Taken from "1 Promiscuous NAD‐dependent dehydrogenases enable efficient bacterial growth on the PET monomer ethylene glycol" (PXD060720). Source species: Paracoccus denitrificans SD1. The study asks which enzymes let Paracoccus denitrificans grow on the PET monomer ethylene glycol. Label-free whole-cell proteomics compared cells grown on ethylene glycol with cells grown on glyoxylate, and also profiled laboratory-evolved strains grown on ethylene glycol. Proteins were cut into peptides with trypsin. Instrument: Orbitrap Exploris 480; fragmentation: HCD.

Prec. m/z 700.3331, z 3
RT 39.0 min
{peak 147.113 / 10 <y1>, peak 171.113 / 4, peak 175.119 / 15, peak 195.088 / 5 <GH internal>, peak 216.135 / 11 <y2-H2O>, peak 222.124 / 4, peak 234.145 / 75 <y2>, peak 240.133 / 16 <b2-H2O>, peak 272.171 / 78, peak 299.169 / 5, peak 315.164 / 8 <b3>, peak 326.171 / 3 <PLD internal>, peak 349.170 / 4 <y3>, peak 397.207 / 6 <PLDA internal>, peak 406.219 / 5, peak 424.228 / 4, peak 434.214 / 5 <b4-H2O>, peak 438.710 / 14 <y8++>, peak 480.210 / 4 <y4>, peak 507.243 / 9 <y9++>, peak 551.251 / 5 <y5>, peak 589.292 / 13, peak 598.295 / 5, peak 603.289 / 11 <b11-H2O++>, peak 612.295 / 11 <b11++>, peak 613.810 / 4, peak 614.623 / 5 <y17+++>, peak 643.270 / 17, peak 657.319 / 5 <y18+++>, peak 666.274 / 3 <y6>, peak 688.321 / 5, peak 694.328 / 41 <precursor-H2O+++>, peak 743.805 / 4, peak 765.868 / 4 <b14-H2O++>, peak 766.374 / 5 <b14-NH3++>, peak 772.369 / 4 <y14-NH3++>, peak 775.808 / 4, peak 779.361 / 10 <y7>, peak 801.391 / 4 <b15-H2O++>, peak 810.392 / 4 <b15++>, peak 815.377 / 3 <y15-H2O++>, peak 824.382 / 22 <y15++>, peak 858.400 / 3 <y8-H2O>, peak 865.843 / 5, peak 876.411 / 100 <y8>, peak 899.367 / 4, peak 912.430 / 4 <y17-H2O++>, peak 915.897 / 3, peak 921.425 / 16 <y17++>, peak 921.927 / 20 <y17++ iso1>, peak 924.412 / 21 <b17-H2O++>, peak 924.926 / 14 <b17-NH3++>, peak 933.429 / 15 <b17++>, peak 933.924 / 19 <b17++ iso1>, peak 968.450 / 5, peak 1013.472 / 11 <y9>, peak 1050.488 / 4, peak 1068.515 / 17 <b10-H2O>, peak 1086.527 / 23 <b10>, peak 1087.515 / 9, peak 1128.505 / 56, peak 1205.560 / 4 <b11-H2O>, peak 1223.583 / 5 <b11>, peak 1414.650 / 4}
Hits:
1. EKGHSVEFTAHPLDAMDSK [high]
Modified residues: none
Chemical formula: C90H139N25O31S
Theoretical neutral mass: 2097.9790 Da
Intensity explained: 69%
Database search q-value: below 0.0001
Source protein: Carboxynorspermidine dehydrogenase (Pden_2955, A1B695)
Residues: 50-68
Observed mass: 2097.977 Da